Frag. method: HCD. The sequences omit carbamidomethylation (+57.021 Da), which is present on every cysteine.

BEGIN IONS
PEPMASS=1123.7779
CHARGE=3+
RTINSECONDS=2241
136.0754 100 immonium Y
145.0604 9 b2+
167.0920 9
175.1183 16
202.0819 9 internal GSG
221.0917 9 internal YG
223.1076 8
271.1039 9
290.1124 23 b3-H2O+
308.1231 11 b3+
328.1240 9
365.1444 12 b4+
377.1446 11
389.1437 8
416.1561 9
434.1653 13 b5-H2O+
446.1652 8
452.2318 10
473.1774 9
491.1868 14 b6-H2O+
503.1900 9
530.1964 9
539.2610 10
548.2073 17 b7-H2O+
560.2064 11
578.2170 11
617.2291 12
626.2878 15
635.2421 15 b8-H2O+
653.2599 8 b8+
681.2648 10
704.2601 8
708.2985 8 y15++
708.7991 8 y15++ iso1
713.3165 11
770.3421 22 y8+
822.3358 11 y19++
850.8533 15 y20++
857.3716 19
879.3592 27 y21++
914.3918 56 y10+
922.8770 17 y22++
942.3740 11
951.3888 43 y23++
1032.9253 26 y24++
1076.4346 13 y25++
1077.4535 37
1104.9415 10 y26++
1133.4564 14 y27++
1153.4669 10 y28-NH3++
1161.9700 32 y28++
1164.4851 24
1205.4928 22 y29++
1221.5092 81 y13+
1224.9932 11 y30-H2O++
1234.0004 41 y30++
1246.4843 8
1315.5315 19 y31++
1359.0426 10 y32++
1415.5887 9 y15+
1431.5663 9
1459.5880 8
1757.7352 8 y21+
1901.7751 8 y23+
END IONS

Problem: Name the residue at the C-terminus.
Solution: G (glycine).

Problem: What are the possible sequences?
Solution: GSYGSGGSSYGSGGGSYGSGGGGGGHGSYGSGSSSGGYRG
Estimated confidence: 95%

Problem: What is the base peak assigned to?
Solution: m/z 136.0754 is immonium Y: the immonium ion of tyrosine.

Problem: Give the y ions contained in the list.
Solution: y8, y10, y13, y15, y19, y20, y21, y22, y23, y24, y25, y26, y27, y28, y29, y30, y31 and y32.

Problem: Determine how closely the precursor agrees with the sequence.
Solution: Calculation gives m/z 1123.7814, hence an error of -3.1 ppm.

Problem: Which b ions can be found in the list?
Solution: b2, b3, b4 and b8.